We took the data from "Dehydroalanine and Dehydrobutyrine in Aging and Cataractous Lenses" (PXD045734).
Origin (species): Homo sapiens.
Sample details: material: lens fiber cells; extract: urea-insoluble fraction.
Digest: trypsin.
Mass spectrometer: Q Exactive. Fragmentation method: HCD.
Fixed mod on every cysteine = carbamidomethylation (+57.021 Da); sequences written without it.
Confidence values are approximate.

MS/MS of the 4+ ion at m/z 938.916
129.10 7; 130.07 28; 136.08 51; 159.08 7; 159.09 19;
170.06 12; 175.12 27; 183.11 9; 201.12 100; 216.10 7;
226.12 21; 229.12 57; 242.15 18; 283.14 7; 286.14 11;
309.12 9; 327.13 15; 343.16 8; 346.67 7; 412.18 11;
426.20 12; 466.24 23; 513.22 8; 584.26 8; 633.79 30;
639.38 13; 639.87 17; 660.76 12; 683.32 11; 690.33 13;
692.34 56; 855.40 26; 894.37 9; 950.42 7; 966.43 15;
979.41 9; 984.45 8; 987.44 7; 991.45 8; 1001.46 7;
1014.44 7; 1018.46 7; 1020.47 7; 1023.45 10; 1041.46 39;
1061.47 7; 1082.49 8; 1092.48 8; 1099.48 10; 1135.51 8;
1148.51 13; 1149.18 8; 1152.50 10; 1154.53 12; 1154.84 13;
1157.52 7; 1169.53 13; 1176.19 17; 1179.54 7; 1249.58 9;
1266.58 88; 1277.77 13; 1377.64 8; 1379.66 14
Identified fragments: 136.08 imm(Y) | 159.08 int. GT | 159.09 imm(W) | 175.12 y1 | 201.12 a2 | 216.10 int. GGT | 226.12 int. PQ | 229.12 b2 | 283.14 int. PQG | 286.14 b3 | 343.16 b4 | 346.67 y5^2 | 412.18 int. PQGE | 426.20 b5-18 | 466.24 y3 | 633.79 y10^2 | 683.32 b7-18 | 690.33 y11^2 | 692.34 y5 | 855.40 y6 | 894.37 b16^2 | 966.43 y7-18 | 984.45 y7 | 1023.45 y8-18 | 1041.46 y8 | 1152.50 y9-17 | 1169.53 y9 | 1266.58 y10 | 1379.66 y11
Possible identities: {"VEGGTWAVYERPNFAGYM[+15.9949]YILPQGEYPEYQR with an iron(III) ion in place of three protons (+52.911 Da); the site is not settled": "35%"}